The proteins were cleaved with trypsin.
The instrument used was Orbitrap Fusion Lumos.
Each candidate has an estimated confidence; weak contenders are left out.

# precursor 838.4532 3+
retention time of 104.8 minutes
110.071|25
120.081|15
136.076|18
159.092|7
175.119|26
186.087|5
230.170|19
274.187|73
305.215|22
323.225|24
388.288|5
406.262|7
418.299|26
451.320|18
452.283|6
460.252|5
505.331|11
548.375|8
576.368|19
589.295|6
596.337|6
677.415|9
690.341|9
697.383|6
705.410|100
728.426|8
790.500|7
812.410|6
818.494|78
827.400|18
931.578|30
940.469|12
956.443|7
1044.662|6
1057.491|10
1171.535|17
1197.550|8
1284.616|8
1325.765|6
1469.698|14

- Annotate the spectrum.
  175.119	y1
274.187	y2
460.252	y4
589.295	y5
690.341	y6
827.400	y7
956.443	y8
1057.491	y9
1171.535	y10
1284.616	y11
1469.698	y13
418.299	b1
505.331	b2
576.368	b3
705.410	b4
818.494	b5
931.578	b6
1044.662	b7
548.375	a3
677.415	a4
790.500	a5
186.087	int. GQ
110.071	imm H
305.215	intact tag

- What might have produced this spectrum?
  1. [TMTpro]-LSAELLLGQLNTEHTEADVR (0.99)

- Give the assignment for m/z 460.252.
  m/z: 460.252 | Ion: y4 | Description: the last 4 residues (ADVR), charge 1+